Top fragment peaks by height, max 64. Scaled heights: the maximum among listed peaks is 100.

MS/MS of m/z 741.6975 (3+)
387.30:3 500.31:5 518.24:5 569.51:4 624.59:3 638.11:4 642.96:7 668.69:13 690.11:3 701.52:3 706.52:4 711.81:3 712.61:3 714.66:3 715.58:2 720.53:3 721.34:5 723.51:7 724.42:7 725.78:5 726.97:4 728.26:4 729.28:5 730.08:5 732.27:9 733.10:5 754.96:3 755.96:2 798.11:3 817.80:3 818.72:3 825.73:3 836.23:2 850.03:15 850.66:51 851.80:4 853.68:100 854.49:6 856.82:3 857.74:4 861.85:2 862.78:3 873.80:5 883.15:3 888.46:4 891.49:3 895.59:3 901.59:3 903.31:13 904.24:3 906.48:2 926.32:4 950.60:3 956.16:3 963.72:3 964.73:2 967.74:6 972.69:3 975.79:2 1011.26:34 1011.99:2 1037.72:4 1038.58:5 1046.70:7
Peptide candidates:
  MASEVPADSLGDEWKGYVLR (prob. 0.90)
Molecular formula: C98H151N25O32S; Error: +1.3 ppm; Intensity explained: 38%; Cleavages seen: 5 of 19; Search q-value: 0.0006
Peak labels: y3 at 387.30, b5 at 518.24, y11++ at 668.69, y15++ at 853.68, b9 at 888.46, y16++ at 903.31, y18++ at 1011.26

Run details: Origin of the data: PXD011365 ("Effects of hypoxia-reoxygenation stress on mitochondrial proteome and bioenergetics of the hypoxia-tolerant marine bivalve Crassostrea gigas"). Taxonomy: Magallana gigas. The sample: material: gill mitochondria; extract: phosphoprotein-enriched mitochondrial proteins. The sample was digested using trypsin. Low-resolution MS/MS; allow 0.5 m/z on fragment masses.